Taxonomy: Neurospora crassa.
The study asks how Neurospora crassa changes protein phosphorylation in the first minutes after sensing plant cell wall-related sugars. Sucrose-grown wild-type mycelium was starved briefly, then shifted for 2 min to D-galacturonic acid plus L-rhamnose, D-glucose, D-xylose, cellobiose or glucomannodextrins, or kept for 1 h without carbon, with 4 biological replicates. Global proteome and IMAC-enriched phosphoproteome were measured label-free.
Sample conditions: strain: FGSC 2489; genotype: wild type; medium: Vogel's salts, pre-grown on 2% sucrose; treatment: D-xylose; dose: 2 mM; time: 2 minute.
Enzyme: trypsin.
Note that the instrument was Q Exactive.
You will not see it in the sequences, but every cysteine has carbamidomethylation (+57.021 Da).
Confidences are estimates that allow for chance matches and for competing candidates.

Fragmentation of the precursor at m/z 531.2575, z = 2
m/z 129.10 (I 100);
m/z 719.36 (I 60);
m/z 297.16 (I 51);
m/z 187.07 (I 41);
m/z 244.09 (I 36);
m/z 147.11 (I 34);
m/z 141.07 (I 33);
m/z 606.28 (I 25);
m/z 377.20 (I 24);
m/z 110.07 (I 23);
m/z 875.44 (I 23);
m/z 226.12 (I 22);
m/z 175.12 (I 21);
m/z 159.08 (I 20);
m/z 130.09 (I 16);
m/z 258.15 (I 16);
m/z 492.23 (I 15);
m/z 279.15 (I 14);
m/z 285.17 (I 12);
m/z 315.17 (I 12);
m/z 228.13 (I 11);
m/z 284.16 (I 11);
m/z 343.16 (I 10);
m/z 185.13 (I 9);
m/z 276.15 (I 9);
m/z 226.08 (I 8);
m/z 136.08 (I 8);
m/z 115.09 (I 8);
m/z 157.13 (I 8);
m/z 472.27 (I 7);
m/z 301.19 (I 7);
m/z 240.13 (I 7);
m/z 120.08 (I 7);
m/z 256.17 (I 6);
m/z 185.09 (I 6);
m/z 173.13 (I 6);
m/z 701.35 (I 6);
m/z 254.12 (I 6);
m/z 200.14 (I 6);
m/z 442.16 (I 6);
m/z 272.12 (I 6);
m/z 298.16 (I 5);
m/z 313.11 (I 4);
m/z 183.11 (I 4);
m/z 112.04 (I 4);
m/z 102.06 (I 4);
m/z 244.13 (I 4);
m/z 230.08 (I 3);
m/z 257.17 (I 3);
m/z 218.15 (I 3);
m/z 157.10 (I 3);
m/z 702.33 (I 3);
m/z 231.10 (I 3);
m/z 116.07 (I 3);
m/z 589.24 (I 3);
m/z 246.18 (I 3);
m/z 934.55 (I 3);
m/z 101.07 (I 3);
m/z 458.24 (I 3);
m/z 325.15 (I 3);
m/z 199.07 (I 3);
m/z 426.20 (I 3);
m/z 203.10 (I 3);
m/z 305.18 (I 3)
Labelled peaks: y1 +K (147.11); y2 +E (276.15); y3 +T (377.20); y4 +D (492.23); y5 +N (606.28); y6 +L (719.36); y8 +GV (875.44); b2 +AD (187.07); b3 +G (244.09); b4 +V (343.16); y1-H2O (129.10); y1-NH3 (130.09); y2-H2O (258.15); y5-NH3 (589.24); y6-H2O (701.35); y6-NH3 (702.33); b3-H2O (226.08); b4-H2O (325.15); a2 (159.08); a4 (315.17); int GV (157.10); int LN-CO (200.14); int TE-CO (203.10); int LN (228.13); int ND (230.08); int TE (231.10); int DGV (272.12); imm E (102.06)
Best candidate: ADGVLNDTEK, confident
Formula: C43H72N12O19; Intensity explained: 61%; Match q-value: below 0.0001; Species: Neurospora crassa; Neutral mass: 1060.500 Da